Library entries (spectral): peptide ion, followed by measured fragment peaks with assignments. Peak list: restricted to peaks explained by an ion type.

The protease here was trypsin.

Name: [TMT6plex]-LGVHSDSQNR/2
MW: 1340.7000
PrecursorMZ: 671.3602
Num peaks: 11
112.086 133 Imm-R-NH3
175.119 883 y1
400.275 240 b2
504.253 792 y4
518.271 153 b8-H2O^2
662.350 276 parent-H2O^2
662.844 999 parent-NH3^2
706.308 298 y6
838.460 348 b6
843.369 405 y7
999.463 406 y9
Confidence: 99%

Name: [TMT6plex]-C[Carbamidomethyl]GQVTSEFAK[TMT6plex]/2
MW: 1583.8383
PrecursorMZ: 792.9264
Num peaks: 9
230.171 686 whole tag
429.298 201 y2-H2O
547.282 386 a3
674.352 999 b4
775.386 518 b5
810.446 408 y5
991.472 257 b7
1010.587 230 y7
1209.569 219 b9
Confidence: 95%

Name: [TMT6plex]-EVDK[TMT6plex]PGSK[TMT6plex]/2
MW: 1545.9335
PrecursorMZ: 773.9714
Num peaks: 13
230.170 804 whole tag
359.208 107 b1
458.280 178 b2
487.822 315 y5^2
520.325 83 y3
573.305 762 b3
617.379 999 y4
764.969 185 parent-H2O^2
902.567 89 a4
930.564 720 b4
974.636 713 y5
1089.661 117 y6
1188.737 73 y7
Confidence: 99%